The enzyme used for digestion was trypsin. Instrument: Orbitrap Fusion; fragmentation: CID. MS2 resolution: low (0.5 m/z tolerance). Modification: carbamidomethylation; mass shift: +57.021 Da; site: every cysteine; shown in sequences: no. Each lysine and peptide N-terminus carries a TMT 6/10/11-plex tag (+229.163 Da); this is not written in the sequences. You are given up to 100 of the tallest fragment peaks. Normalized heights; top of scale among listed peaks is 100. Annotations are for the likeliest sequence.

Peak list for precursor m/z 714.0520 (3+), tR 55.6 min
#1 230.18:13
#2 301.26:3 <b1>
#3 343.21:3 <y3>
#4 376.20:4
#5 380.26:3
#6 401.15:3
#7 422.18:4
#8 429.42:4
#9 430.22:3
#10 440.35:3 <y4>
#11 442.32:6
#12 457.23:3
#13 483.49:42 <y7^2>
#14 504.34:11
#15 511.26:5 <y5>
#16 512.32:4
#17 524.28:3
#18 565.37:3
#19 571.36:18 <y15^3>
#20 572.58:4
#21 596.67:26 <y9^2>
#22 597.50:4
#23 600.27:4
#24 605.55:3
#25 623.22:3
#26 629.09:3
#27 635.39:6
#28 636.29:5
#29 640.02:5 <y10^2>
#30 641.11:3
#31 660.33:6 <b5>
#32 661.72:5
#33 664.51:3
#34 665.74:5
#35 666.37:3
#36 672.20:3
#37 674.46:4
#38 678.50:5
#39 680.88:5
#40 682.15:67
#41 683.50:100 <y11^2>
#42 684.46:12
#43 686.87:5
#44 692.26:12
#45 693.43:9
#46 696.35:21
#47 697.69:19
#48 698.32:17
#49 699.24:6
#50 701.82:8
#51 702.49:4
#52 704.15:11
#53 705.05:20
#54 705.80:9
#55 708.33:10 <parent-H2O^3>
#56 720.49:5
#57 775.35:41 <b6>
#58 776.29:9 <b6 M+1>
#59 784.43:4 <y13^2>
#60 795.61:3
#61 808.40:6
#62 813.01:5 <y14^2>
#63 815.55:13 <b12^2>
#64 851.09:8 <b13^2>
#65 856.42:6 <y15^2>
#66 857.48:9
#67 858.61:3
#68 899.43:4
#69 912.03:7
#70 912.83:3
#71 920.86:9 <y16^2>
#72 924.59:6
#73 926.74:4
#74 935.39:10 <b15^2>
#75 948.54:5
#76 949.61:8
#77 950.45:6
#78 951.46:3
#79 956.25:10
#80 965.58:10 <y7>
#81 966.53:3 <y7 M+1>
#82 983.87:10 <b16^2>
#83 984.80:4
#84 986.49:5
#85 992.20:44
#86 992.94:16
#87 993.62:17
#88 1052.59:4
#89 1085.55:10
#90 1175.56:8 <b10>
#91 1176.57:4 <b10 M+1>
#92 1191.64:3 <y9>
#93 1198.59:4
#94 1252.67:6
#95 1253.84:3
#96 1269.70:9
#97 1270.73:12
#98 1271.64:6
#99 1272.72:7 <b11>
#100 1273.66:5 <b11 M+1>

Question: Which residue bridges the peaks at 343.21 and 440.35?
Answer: Observed difference: 97.14. Matching residue: proline (P). Residue mass: 97.05.

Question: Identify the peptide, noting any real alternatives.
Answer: AQSGSDSSPEPKAPAPR
ID confidence: 99%
Alternatives: nothing close

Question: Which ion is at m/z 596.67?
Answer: The identity of the m/z 596.67 peak is y9^2: the last 9 residues (PEPKAPAPR), charge 2+.

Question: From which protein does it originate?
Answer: Serine/arginine repetitive matrix protein 2 (SRRM2, Q9UQ35), residues 1614 to 1630.